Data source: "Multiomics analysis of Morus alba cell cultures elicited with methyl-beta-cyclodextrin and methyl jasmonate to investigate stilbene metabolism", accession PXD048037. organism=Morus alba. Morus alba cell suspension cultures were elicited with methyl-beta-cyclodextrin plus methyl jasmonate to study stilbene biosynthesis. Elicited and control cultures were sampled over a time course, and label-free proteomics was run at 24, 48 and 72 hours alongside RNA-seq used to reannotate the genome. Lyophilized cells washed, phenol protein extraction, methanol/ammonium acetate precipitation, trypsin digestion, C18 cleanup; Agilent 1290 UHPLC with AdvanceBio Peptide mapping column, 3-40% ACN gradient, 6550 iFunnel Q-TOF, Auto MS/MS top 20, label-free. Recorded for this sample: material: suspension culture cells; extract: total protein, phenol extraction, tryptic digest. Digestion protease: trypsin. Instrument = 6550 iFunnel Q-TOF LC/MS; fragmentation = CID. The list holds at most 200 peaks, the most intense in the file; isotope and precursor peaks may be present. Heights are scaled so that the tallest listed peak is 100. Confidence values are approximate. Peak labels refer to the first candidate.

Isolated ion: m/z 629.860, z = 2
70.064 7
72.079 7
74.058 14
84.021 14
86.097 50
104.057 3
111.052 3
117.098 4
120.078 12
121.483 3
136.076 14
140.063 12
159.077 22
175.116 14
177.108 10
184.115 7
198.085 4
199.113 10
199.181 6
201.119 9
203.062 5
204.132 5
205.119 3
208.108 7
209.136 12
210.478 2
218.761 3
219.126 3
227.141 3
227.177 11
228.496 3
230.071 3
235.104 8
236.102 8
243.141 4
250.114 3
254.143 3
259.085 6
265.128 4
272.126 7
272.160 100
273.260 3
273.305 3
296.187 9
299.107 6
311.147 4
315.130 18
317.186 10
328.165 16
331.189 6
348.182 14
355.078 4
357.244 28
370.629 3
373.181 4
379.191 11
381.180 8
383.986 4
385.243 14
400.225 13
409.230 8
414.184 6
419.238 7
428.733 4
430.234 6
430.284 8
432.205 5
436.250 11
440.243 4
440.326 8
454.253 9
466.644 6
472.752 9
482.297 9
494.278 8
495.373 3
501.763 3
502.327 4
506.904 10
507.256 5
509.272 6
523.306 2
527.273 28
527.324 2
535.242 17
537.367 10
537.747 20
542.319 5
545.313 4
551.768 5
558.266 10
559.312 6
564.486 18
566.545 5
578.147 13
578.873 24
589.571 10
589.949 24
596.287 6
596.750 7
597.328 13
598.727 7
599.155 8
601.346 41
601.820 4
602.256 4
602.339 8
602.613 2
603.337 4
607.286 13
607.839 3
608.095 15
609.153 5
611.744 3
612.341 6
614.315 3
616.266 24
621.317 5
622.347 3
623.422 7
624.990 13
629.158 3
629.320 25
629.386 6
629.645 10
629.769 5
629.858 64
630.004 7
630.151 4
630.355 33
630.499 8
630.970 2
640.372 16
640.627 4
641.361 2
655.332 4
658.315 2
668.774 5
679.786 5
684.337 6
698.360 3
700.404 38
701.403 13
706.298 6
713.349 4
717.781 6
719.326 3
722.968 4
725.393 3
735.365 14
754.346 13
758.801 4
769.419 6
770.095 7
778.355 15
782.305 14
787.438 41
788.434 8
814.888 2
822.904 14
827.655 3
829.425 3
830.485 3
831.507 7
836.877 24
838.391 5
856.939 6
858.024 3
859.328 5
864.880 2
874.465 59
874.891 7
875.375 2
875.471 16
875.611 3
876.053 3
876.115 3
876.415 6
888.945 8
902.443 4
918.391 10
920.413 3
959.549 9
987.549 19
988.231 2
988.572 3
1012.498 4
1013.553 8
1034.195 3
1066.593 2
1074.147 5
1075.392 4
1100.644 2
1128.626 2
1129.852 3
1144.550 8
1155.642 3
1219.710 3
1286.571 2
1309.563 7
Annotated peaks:
- 175.116: y1
- 317.186: y3
- 430.284: y4
- 601.346: y6
- 700.404: y7
- 787.438: y8
- 874.465: y9
- 987.549: y10
- 494.278: y10(2+)
- 1100.644: y11
- 159.077: b2
- 272.160: b3
- 385.243: b4
- 559.312: b6
- 829.425: b9
- 1013.553: b11
- 769.419: y8-18
- 428.733: y9-18(2+)
- 542.319: y11-17(2+)
- 640.372: b7-18
- 1066.593: b12-18
- 74.058: a1
- 629.858: precursor(2+)
- 72.079: imm(V)
- 86.097: imm(L/I)
- 630.355: precursor(2+) iso1
- 701.403: y7 iso1
- 788.434: y8 iso1
- 875.471: y9 iso1
Top candidate: TGLISSVGNLAAR 99%
Calculated mass: 1257.7041 Da; Explained intensity: 34%; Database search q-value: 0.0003; Precursor neutral mass: 1257.705 Da